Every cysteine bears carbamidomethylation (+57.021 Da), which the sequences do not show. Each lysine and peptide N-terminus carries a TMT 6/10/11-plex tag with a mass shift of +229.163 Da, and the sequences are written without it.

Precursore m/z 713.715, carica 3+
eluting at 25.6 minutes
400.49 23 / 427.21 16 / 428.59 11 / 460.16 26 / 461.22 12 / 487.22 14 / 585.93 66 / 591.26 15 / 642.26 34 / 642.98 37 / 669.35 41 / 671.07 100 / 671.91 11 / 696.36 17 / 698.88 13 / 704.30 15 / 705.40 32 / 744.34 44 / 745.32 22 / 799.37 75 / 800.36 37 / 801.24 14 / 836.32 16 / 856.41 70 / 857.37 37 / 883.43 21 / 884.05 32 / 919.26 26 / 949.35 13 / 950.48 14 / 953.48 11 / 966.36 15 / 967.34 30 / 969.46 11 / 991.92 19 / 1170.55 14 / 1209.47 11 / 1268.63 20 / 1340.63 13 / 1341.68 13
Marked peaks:
487.22 y4
799.37 y7
400.49 y7^2
856.41 y8
969.46 y9
744.34 b5
1170.55 b9
585.93 b9^2
642.26 b10^2
1340.63 b11
671.07 b11^2
883.43 b15^2
919.26 b16^2
745.32 b5 isotope
800.36 y7 isotope
857.37 y8 isotope
1341.68 b11 isotope
Hits:
1) DTINAPAEELGPSQLAQR [90%]
Chemical formula: C88[13C]4H152N25[15N]O32
Explained intensity: 58%
Bonds covered: 7 of 17
Protein match: Peptidase B (pepB, P58473)
Location: 112-129
Taxon: Escherichia coli

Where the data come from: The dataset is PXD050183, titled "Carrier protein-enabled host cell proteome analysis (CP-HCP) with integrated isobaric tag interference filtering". Sample: Escherichia coli. Sample details: strain: DH5-alpha; material: cell lysate digest; medium: LB broth. Proteins were subjected to digestion with trypsin. Run on Orbitrap Fusion, fragmented with CID. MS2 resolution: low (0.5 m/z tolerance).